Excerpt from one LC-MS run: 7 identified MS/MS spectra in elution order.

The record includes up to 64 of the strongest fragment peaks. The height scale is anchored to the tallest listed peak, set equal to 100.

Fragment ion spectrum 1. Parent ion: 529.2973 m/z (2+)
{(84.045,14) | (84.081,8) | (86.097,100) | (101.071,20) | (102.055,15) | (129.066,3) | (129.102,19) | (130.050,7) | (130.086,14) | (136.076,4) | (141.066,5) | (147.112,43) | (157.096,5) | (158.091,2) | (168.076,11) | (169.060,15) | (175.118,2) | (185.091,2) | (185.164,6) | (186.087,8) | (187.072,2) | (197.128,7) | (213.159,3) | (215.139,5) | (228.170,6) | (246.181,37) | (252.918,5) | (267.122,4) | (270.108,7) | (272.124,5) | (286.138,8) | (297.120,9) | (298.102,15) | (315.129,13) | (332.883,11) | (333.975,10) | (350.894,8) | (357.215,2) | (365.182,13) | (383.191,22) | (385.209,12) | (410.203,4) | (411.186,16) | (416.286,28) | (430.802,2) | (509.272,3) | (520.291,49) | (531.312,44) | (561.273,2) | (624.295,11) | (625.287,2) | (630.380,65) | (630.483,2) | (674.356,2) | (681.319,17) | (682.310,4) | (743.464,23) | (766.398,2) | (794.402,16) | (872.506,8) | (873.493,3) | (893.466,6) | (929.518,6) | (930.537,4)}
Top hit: QGEIVDGIVK
Posterior probability: 99%
Explained peaks:
84.05: Imm-E-H2O
84.08: Imm-K-NH3
86.10: Imm-L/I
101.07: a_1
102.06: Imm-E
129.10: y_1-H2O
130.09: y_1-NH3
147.11: y_1
158.09: a_2
168.08: b_2-H2O
169.06: b_2-NH3
185.16: internal IV-CO
186.09: b_2
187.07: internal GE
213.16: internal IV
228.17: y_2-H2O
246.18: y_2
272.12: internal VDG
286.14: internal DGI
297.12: b_3-H2O
298.10: b_3-NH3
315.13: b_3
385.21: internal IVDG
410.20: b_4-H2O
411.19: b_4-NH3
416.29: y_4
509.27: b_5-H2O
520.29: p-H2O²⁺
531.31: y_5
624.30: b_6-H2O
625.29: b_6-NH3
630.38: y_6
681.32: b_7-H2O
743.46: y_7
794.40: b_8-H2O
872.51: y_8
893.47: b_9-H2O

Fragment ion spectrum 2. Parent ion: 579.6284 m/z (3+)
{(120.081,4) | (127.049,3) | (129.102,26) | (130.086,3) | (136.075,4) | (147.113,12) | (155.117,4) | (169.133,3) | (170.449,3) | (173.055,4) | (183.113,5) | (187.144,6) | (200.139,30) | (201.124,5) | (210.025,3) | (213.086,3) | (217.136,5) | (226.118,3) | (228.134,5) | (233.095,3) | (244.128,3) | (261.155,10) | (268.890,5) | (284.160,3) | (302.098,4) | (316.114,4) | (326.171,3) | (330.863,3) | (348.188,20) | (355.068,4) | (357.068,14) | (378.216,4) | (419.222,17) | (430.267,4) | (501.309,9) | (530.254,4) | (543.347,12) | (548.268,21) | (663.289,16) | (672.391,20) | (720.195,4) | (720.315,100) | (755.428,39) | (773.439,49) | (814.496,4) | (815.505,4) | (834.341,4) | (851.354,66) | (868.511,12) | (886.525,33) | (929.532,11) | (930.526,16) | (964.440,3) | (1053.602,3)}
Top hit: KSTILETLMGDEASNK
Posterior probability: 99%
Explained peaks:
129.10: y_1-H2O
130.09: y_1-NH3
147.11: y_1
173.06: internal GD
244.13: y_2-NH3
261.16: y_2
302.10: internal GDE
316.11: internal DEA
348.19: y_3
378.22: b_7-H2O²⁺
419.22: y_4
430.27: b_4
530.25: y_5-H2O
543.35: b_5
548.27: y_5
663.29: y_6
672.39: b_6
720.32: y_7
755.43: b_7-H2O
773.44: b_7
851.35: y_8
868.51: b_8-H2O
886.53: b_8
964.44: y_9

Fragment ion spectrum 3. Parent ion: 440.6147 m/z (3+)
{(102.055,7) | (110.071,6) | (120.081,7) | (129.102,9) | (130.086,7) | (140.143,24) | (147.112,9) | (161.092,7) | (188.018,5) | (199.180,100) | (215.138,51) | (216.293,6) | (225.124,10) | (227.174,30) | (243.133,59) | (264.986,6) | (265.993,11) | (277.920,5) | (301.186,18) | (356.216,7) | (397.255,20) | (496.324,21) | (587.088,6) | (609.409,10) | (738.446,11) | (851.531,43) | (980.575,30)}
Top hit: ILLELELVHLK
Posterior probability: 99%
Explained peaks:
102.06: Imm-E
110.07: Imm-H
129.10: y_1-H2O
130.09: y_1-NH3
147.11: y_1
199.18: a_2
215.14: internal LE-CO
225.12: internal LE-H2O
227.17: b_2
243.13: internal LE
356.22: internal LLE
397.26: y_3
496.32: y_4
609.41: y_5
738.45: y_6
851.53: y_7
980.58: y_8

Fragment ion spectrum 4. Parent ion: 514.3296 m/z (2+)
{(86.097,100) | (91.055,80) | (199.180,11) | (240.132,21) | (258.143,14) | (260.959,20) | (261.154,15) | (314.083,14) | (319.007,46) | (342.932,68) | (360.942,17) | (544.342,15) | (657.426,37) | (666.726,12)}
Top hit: GSLLLAIVGGK
Posterior probability: 90%
Explained peaks:
86.10: Imm-L/I
240.13: b_3-H2O
258.14: b_3
261.15: y_3
544.34: y_6
657.43: y_7

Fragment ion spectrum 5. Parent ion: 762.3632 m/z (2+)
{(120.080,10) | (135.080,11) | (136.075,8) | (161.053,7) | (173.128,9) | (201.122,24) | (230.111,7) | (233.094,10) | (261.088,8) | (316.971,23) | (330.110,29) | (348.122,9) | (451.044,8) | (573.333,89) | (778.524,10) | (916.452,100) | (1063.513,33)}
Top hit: EMSLFPMDPTLSR
Posterior probability: 90%
Explained peaks:
120.08: Imm-F
173.13: internal SL-CO
201.12: internal SL
233.09: a_2
261.09: b_2
330.11: b_3-H2O
348.12: b_3
573.33: y_5
916.45: y_8
1063.51: y_9

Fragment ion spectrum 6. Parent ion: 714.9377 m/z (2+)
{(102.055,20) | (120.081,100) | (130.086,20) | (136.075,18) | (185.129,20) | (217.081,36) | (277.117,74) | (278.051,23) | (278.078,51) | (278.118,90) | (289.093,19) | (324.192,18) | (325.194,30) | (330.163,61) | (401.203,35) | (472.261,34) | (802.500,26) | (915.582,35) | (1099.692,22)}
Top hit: TDIALLTIINTIK
Posterior probability: 90%
Explained peaks:
130.09: y_1-NH3
217.08: b_2
330.16: b_3
401.20: b_4
802.50: y_7
915.58: y_8
1099.69: y_10

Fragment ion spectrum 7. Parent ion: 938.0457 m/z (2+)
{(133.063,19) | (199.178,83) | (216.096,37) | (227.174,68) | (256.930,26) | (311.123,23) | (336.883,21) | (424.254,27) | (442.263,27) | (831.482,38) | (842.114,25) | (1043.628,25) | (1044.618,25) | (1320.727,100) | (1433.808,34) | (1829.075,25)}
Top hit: ILSQINYLVSELEILK
Posterior probability: 90%
Explained peaks:
199.18: a_2
216.10: internal SQ
227.17: b_2
424.25: b_4-H2O
442.26: b_4
831.48: y_7
1043.63: y_9
1044.62: b_9
1320.73: y_11
1433.81: y_12

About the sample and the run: Source species: Saccharomyces cerevisiae. The study tests whether N-terminal acetyltransferases NatA, NatB and NatC bind translating ribosomes that make specific sets of proteins, especially mitochondrial precursors for NatC. Protein A-tagged catalytic subunits (Ard1p, Nat3p, Mak3p) were immunoprecipitated by selective translating ribosome affinity purification, with an untagged strain as control. Co-purified proteins were identified by label-free LC-MS/MS in two independent experiments. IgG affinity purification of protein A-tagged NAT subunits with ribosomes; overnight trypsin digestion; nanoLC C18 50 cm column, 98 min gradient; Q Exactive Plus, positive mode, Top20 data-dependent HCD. Recorded for this sample: strain: BY4741; material: cells; genotype: NAT3-protein A tagged; treatment: bait Nat3p (NatB); extract: IgG affinity purification of translating ribosomes (sel-TRAP). The proteins were cleaved with trypsin. Fragmentation was done with HCD.